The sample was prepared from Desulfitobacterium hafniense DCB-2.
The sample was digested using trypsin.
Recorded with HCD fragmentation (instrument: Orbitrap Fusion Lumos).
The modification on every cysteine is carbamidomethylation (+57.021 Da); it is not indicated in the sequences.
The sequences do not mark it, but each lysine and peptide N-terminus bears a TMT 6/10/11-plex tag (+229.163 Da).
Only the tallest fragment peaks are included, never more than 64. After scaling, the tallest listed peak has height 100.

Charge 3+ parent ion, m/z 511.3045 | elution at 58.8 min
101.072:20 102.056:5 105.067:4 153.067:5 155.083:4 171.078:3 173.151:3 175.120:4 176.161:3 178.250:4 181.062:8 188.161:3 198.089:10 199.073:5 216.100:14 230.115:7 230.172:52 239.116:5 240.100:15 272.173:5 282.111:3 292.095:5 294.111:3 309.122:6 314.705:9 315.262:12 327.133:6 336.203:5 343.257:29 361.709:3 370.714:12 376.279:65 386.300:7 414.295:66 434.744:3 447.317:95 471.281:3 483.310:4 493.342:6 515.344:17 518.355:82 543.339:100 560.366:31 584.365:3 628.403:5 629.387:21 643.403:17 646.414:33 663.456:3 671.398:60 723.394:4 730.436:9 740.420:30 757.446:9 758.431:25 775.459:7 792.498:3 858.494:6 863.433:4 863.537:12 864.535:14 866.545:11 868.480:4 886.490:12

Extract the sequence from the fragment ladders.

Charge 3+ and m/z 511.3045 put the neutral mass of the precursor at 1530.892 Da.

The y series goes from the C-terminus, and its starting value is water plus a proton (19.018):
y1 376.279: +357.261 = K(+229.16)
y2 447.317: +71.038 = A
y3 518.355: +71.038 = A
y4 646.414: +128.059 = Q
MH+ - last y ion: 885.48 = a gap, left open

b series, N-terminal end first, starting from the mass of a proton (1.007):
b1 343.257: +342.250 = L/I with the terminal +229.16
b2 414.295: +71.038 = A
b3 543.339: +129.044 = E
b4 671.398: +128.059 = Q
b5 758.431: +87.033 = S
b6 886.490: +128.059 = Q

The matched peptide is LAEQSQQAAK, calculated mass 1530.877 Da. Caveat: nothing in these steps tells L from I.

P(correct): 99%
Fragment annotation: 376.279 y1 +K, 447.317 y2 +A, 518.355 y3 +A, 646.414 y4 +Q, 343.257 b1 +L, 414.295 b2 +A, 543.339 b3 +E, 671.398 b4 +Q, 758.431 b5 +S, 886.490 b6 +Q, 628.403 y4-H2O, 629.387 y4-NH3, 757.446 y5-NH3, 740.420 b5-H2O, 868.480 b6-H2O, 315.262 a1, 386.300 a2, 515.344 a3, 643.403 a4, 730.436 a5, 858.494 a6, 198.089 internal QS-H2O, 216.100 internal QS, 101.072 imm(Q), 102.056 imm(E), 230.172 tag ion